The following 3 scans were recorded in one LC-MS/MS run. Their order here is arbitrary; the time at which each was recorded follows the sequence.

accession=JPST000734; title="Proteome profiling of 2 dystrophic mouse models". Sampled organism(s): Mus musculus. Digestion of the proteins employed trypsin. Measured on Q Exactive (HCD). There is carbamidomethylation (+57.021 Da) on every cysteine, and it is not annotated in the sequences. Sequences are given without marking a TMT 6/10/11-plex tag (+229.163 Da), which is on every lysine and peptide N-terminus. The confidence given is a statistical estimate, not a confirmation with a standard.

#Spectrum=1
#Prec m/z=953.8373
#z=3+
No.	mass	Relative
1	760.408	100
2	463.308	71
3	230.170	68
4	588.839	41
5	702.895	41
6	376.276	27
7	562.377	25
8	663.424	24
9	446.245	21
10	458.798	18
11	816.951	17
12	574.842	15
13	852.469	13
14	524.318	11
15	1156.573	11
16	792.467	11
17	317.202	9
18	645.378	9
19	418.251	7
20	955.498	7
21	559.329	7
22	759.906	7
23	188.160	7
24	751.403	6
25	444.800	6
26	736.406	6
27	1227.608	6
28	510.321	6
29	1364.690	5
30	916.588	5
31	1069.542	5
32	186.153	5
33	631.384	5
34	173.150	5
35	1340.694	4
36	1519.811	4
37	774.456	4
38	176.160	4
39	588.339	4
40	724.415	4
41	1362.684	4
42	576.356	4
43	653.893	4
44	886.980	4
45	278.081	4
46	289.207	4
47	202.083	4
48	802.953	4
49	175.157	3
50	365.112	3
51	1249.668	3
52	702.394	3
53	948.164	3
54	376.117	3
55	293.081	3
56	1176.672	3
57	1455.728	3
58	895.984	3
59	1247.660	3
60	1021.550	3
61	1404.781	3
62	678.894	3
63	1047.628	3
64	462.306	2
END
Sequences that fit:
1) SELKMEIDDLASNM(+31.99)ETVSK [good, 90%]
Peak identities:
  202.083 internal-SN
  230.170 intact tag
  278.081 internal-NM(+31.99)
  289.207 a1
  293.081 internal-M(+31.99)E
  317.202 b1
  365.112 internal-SNM(+31.99)
  376.276 y1
  418.251 a2
  446.245 b2
  458.798 b4++
  463.308 y2
  524.318 b5++
  559.329 b3
  562.377 y3
  588.839 b6++
  645.378 b7++
  663.424 y4
  702.895 b8++
  751.403 b9-H2O++
  760.408 b9++
  774.456 y5-H2O
  792.467 y5
  816.951 b10++
  852.469 b11++
  886.980 b12-H2O++
  895.984 b12++
  916.588 b4
  948.164 prec-NH3+++
  955.498 y6
  1047.628 b5
  1069.542 y7
  1156.573 y8
  1176.672 b6
  1227.608 y9
  1340.694 y10
  1404.781 b8
  1455.728 y11
  1519.811 b9
Retention time: 52.0 min

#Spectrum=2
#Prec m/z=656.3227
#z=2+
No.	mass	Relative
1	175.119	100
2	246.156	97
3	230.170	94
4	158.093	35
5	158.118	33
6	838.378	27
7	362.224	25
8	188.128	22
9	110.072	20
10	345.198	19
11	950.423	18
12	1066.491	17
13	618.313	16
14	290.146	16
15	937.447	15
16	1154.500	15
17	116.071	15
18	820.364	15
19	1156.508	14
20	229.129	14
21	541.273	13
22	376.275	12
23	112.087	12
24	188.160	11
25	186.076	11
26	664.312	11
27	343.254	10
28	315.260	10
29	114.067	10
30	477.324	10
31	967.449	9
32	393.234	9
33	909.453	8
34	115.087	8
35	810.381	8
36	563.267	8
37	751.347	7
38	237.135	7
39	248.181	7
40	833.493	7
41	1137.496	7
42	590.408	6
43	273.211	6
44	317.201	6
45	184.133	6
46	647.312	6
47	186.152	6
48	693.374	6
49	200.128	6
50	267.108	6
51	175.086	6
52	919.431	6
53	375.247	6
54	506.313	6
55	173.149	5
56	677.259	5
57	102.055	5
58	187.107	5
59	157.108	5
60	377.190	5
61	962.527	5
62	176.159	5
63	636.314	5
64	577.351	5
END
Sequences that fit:
1) DW(+31.99)TSSVEAR [good, 90%]
Peak identities:
  102.055 immonium E
  112.087 immonium R-NH3
  157.108 y1-H2O
  158.093 y1-NH3
  175.119 y1
  187.107 internal-SV
  229.129 y2-NH3
  230.170 intact tag
  246.156 y2
  317.201 a1
  345.198 b1
  563.267 b2
  636.314 a3
  647.312 prec-H2O++
  664.312 b3
  751.347 b4
  810.381 a5
  820.364 b5-H2O
  838.378 b5
  909.453 a6
  919.431 b6-H2O
  937.447 b6
  950.423 y8-NH3
  967.449 y8
  1066.491 b7
Retention time: 30.3 min

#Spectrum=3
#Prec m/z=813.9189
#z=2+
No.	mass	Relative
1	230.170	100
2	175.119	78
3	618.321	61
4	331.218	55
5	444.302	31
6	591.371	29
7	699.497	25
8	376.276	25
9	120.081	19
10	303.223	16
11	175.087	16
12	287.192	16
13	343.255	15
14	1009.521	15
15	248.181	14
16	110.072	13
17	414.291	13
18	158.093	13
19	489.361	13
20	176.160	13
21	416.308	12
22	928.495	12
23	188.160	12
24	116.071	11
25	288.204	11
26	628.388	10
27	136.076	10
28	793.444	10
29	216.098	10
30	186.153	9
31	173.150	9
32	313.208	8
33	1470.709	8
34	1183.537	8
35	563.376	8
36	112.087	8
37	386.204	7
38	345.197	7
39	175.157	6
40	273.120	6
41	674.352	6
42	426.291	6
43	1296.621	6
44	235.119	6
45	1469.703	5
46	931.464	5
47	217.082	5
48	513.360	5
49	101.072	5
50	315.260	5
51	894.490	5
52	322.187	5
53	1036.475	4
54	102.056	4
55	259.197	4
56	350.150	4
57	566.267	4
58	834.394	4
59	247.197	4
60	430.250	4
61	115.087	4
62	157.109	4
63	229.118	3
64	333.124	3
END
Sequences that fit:
1) TIFW(+15.99)TDSQLDR [good, 90%]
Peak identities:
  101.072 immonium Q
  112.087 immonium R-NH3
  120.081 immonium F
  157.109 y1-H2O
  158.093 y1-NH3
  175.119 y1
  216.098 internal-SQ
  217.082 internal-TD
  229.118 internal-LD
  230.170 intact tag
  273.120 y2-NH3
  303.223 a1
  331.218 b1
  350.150 internal-FW(+15.99)
  386.204 y3-NH3
  416.308 a2
  426.291 b2-H2O
  444.302 b2
  563.376 a3
  591.371 b3
  618.321 y5
  793.444 b4
  834.394 y7
  894.490 b5
  1009.521 b6
  1036.475 y8
  1183.537 y9
  1296.621 y10
Retention time: 50.5 min